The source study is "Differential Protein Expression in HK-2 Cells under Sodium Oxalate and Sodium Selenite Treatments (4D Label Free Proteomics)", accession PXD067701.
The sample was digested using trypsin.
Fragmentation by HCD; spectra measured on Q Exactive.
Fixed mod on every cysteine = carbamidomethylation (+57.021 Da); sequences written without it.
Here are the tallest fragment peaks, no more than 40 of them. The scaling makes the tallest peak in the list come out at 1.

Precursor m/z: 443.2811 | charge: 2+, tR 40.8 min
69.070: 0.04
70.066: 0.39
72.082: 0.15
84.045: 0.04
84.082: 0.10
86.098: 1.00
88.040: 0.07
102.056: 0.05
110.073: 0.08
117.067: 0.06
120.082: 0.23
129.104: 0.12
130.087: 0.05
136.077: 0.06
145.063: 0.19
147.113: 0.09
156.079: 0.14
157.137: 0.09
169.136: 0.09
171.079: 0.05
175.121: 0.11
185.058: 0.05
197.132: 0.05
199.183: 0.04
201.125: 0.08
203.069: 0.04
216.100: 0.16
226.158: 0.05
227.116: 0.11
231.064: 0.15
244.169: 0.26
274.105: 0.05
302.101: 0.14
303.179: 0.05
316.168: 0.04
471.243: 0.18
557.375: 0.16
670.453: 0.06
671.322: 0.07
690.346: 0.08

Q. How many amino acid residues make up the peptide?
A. Residues: 9.

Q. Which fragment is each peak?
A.
imm(P)	70.066
imm(K-NH3)	84.082
imm(L/I)	86.098
a2	117.067
y1-H2O	129.104
y1-NH3	130.087
b2	145.063
y1	147.113
internal LS	201.125
b3	216.100
y2-H2O	226.158
y2	244.169
y5	557.375
y6	670.453

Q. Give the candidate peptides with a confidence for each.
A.
1. SGAILSLPK - 99%

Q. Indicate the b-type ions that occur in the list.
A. b2 and b3.